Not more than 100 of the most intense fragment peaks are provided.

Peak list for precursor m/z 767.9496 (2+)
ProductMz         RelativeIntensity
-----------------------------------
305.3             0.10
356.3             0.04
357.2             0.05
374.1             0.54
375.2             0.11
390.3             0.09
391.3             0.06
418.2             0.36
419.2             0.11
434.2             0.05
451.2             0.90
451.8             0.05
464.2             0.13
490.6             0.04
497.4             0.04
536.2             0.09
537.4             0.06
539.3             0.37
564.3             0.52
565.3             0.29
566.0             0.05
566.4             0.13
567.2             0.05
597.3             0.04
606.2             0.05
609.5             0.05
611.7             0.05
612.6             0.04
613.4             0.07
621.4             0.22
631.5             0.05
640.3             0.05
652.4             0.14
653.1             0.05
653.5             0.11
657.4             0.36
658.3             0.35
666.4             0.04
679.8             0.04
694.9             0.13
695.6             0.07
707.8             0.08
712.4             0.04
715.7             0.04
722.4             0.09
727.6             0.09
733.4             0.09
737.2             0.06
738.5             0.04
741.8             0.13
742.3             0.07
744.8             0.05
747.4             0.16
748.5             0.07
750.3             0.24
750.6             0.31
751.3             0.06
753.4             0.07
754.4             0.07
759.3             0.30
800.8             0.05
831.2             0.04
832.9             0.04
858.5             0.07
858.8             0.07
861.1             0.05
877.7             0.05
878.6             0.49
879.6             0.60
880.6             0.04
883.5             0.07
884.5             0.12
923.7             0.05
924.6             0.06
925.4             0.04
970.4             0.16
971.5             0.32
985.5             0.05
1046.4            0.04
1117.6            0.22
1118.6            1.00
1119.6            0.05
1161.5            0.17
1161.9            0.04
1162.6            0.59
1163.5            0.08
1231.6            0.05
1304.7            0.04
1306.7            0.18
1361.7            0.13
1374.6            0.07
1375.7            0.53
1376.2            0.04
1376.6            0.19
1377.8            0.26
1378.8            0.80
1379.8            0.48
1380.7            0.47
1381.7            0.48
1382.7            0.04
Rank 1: (tmtpro)-LFSLLPADQAR (almost certain, 99%)
PTMs: a TMTpro tag on the N-terminus
Elemental formula: C64[13C]7H116N16[15N]2O19
Cleavages seen: 5 of 10
Protein: 5'-deoxynucleotidase (KY5_3241, A0A291Q990)
Position in protein: 120-130
Protein's organism: Streptomyces formicae
Order not fixed by the main ion series: P6-D8, Q9-R11
Explained peaks: 374.1 is y3; 657.4 is y6; 883.5 is y8; 970.4 is y9; 1117.6 is y10; 418.2 is b1; 565.3 is b2; 652.4 is b3; 878.6 is b5; 1161.5 is b8; 356.3 is y3-H2O; 357.2 is y3-NH3; 640.3 is y6-NH3; 753.4 is y7-NH3; 747.4 is b4-H2O; 390.3 is a1; 759.3 is precursor-H2O++; 375.2 is y3 isotope; 419.2 is b1 isotope; 748.5 is b4-H2O isotope

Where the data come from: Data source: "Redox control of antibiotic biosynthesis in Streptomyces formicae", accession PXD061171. The sample under study is from Streptomyces formicae. The sample: material: whole-cell biomass; medium: SFM agar; time: 5 days growth. The sample was digested using trypsin. Fragment spectra were generated by CID and measured on Orbitrap Eclipse. The fragment scans are low resolution (about ±0.5 m/z).